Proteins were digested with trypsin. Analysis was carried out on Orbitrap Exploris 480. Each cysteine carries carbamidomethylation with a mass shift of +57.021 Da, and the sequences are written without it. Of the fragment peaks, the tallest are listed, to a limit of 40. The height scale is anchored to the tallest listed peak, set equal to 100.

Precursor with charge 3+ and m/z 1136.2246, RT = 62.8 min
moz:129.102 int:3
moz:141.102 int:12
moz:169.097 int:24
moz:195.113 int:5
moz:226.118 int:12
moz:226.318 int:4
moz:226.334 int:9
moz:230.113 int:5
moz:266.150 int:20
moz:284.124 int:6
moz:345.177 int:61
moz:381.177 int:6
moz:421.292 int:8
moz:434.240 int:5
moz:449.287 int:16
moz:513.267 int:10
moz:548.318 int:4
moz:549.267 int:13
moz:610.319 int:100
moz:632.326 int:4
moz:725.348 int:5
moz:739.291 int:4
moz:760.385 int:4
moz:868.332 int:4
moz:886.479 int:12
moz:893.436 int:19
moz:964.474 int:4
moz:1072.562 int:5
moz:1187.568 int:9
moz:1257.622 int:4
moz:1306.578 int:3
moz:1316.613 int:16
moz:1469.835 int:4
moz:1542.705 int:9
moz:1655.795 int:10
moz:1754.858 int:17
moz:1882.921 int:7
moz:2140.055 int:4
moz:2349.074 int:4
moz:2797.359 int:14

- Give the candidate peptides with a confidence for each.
  VLVHPPQDGEDEPELVQKETTTAPADPPAPAGT
Reliability: 0.99

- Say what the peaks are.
  AP-CO internal	141.102
AP internal	169.097
PP internal	195.113
PQ internal	226.118
y3-H2O	230.113
PPA internal	266.150
PAD internal	284.124
y4	345.177
PADP internal	381.177
a4	421.292
PPAPA internal	434.240
b4	449.287
y6	513.267
PADPPA internal	549.267
y7	610.319
y8	725.348
b8	886.479
y10	893.436
y11	964.474
b11	1187.568
b23²⁺	1257.622
b12	1316.613
b14	1542.705
b15	1655.795
b16	1754.858
b17	1882.921
b19	2140.055
b26	2797.359